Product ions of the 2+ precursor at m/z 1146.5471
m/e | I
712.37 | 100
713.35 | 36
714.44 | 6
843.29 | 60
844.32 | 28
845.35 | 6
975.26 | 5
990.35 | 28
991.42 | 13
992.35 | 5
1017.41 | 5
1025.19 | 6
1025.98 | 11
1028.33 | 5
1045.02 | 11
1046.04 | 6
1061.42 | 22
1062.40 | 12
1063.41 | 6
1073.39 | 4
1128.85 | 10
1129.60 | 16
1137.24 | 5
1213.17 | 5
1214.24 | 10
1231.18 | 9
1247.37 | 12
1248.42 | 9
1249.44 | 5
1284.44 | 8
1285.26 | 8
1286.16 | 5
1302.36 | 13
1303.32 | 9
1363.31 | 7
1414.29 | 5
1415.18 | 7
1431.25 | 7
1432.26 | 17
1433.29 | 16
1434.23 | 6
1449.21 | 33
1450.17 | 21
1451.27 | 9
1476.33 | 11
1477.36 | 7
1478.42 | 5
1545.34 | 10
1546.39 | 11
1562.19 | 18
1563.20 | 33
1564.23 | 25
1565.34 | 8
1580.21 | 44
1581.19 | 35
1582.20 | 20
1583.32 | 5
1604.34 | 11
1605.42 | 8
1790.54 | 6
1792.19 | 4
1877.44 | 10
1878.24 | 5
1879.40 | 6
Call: NQTASWQNDWAFMPNQLLK
ID confidence: 99%
Share of listed intensity explained: 70%; Measured neutral mass: 2291.080 Da; Residues the ladder does not order: N1-Q2, T3-A4, N8-D9, P14-K19
Peaks accounted for: y6 (712.37), y6 isotope (713.35), y7 (843.29), y7 isotope (844.32), y8 (990.35), y8 isotope (991.42), y17 2+ (1025.19), b9-NH3 (1028.33), b9 (1045.02), b9 isotope (1046.04), y9 (1061.42), y9 isotope (1062.40), precursor-H2O 2+ (1137.24), b10-H2O (1213.17), b10-NH3 (1214.24), b10 (1231.18), y10 (1247.37), y10 isotope (1248.42), b11-H2O (1284.44), b11 (1302.36), b11 isotope (1303.32), b12-H2O (1431.25), b12-NH3 (1432.26), b12-NH3 isotope (1433.29), b12 (1449.21), b12 isotope (1450.17), y12 (1476.33), y12 isotope (1477.36), b13 (1580.21), b13 isotope (1581.19), y13 (1604.34), y13 isotope (1605.42), y14 (1790.54), y15 (1877.44), y15 isotope (1878.24)

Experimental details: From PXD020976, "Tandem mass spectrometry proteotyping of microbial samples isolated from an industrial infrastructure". Proteolytic enzyme: trypsin. Instrument of acquisition: LTQ Orbitrap. Fragment tolerance: 0.5 m/z.